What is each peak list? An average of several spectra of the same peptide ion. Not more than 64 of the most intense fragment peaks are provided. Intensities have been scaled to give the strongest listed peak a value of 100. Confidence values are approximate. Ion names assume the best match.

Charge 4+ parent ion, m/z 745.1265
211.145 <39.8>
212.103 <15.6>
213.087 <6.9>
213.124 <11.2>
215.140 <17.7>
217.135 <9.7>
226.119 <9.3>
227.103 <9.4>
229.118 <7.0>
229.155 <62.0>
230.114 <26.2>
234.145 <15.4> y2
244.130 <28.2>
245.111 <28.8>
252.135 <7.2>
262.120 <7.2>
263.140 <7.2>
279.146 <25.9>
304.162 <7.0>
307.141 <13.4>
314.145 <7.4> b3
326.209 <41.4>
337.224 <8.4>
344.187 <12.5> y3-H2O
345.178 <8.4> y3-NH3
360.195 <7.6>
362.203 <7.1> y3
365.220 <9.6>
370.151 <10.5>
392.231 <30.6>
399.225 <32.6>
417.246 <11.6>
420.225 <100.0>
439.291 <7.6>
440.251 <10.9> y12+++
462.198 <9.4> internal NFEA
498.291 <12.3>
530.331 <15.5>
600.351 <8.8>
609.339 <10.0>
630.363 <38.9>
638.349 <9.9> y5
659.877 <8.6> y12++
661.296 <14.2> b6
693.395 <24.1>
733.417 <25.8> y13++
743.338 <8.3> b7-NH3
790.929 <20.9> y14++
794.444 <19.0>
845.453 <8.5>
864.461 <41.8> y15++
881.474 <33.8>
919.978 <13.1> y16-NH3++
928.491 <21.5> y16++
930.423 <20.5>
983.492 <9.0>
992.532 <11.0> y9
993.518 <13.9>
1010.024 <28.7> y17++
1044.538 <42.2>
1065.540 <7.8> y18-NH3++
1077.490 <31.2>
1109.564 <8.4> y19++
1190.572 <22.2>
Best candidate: AQNFEAVAQYQFDFGLRPSVAYLQSK, 99%
Modified residues: none
Elemental formula: C137H201N35O40
Protein match: Putative outer membrane porin protein NmpC (nmpC, P21420)
Position in protein: 276-301

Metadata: The analysed material came from Escherichia coli. The fragmentation method was HCD.